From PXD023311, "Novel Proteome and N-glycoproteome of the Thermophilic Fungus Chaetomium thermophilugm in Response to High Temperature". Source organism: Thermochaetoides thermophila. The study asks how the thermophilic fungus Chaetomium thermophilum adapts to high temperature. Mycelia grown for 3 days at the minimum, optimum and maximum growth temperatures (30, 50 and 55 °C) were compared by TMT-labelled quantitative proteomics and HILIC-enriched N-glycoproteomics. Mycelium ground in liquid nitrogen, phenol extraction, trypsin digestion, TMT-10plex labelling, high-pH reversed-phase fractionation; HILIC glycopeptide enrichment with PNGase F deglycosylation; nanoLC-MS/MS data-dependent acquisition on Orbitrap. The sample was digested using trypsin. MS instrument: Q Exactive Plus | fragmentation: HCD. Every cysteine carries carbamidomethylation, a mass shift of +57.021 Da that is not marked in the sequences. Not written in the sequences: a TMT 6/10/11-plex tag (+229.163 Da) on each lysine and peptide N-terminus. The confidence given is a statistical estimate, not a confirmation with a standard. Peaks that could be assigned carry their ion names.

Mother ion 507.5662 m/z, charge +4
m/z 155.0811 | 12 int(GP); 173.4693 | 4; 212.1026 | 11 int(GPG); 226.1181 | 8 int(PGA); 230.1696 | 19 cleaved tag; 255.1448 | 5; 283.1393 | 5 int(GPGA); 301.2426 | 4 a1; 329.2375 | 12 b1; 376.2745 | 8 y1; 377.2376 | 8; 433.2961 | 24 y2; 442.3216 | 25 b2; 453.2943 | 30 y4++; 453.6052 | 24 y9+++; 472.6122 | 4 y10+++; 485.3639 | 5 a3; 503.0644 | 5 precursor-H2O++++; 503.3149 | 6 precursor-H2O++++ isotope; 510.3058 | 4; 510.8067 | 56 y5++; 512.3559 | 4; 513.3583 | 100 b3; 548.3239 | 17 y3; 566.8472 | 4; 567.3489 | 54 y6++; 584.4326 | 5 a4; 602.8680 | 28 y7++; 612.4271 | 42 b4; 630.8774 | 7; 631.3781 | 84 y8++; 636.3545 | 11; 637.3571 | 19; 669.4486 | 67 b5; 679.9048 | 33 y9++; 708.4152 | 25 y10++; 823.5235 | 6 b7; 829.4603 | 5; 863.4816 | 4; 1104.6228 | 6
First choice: VLAVGPGALDKDGK (confident, 99%)
Modifications: only the fixed ones
Elemental formula: C83[13C]12H162N19[15N]3O25
Monoisotopic mass: 2026.2395 Da
Explained intensity: 90%
From protein: Putative mitochondrial 10 kDa heat shock protein (CTHT_0031390, G0S4L1)
Location: 49-62
Observed mass: 2026.236 Da
Stretches of unproven order: none